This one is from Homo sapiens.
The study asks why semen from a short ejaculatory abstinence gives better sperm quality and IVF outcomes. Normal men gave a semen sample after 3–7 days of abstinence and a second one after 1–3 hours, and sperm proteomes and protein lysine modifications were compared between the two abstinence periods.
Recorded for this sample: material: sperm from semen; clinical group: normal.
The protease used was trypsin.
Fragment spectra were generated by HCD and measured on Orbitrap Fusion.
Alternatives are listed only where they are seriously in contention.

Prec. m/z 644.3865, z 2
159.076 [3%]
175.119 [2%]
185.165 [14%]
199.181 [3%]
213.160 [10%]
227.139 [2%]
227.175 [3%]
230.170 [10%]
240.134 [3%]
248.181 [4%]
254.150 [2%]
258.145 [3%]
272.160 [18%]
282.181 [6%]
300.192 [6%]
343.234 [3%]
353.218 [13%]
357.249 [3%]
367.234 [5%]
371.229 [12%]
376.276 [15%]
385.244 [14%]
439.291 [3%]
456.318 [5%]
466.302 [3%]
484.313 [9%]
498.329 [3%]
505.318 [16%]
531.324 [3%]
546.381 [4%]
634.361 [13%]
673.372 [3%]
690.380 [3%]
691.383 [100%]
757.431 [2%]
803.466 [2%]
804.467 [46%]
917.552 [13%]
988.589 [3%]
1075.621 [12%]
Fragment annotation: int(SA) = 159.076 | a2 = 185.165 | int(LI-CO) = 199.181 | b2 = 213.160 | int(LI) = 227.175 | cleaved tag = 230.170 | int(VSA-H2O) = 240.134 | int(SAL-H2O) = 254.150 | int(VSA) = 258.145 | int(SAL) = 272.160 | b3-H2O = 282.181 | b3 = 300.192 | a4 = 343.234 | b4-H2O = 353.218 | b4 = 371.229 | y1 = 376.276 | int(SALI) = 385.244 | a5 = 456.318 | b5-H2O = 466.302 | b5 = 484.313 | y2 = 505.318 | y3 = 634.361 | y4-H2O = 673.372 | y4 = 691.383 | y5 = 804.467 | y6 = 917.552 | y7 = 988.589 | y8 = 1075.621
Possible peptides: {"LVSALIGEEK(+229.16)": "90%"}
Elemental formula: C55[13C]4H103N12[15N]O18; Calculated mass: 1286.7649 Da; Cleavages seen: 8 of 9; Protein: A-kinase anchor protein 4 (AKAP4, Q5JQC9); Taxon: Homo sapiens; Observed mass: 1286.758 Da